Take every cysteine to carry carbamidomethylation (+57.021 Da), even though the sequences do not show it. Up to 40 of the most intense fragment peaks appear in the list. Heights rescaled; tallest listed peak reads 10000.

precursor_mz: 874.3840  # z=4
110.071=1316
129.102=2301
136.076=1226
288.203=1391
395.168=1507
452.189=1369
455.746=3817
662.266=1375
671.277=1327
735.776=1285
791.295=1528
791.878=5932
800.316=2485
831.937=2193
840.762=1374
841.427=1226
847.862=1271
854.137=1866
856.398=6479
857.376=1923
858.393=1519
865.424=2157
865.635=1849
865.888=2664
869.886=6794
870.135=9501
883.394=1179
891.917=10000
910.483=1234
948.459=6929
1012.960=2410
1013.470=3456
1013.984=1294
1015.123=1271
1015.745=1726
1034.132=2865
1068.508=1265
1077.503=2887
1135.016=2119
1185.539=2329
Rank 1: EAGHGPGKDEM[Oxidation]TDEELAEGEEEIDHAERELR (probable, 90%)
Molecular formula: C141H220N42O60S | Precursor error: -3.1 ppm | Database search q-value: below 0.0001 | Precursor neutral mass: 3493.507 Da | Order not shown by the fragments: E1-H4, P6-M11, G19-D24, H25-E29, L30-R31
Fragment ions: 110.071 [imm. H], 288.203 [y2], 395.168 [b4], 452.189 [b5], 455.746 [y7^2], 662.266 [b13-H2O^2], 671.277 [b13^2], 791.878 [y13^2], 800.316 [b15^2], 856.398 [y14^2], 858.393 [p-CH4SO^4], 869.886 [p-H2O^4], 870.135 [p-NH3^4], 891.917 [y15^2], 910.483 [y7], 948.459 [y16^2], 1015.123 [y26^3], 1034.132 [y27^3], 1077.503 [y18^2], 1135.016 [y19^2], 1185.539 [y20^2]

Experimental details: The study's record names Homo sapiens and Mus musculus. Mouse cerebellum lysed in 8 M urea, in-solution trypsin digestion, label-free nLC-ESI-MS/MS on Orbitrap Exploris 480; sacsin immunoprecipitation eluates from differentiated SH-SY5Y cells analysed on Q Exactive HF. Conditions of this sample: strain: C57BL/6; material: cerebellum; genotype: Sacs knockout; extract: whole tissue lysate (8 M urea); method: Orbitrap Exploris 480. The digest was prepared with trypsin. Fragmented using HCD.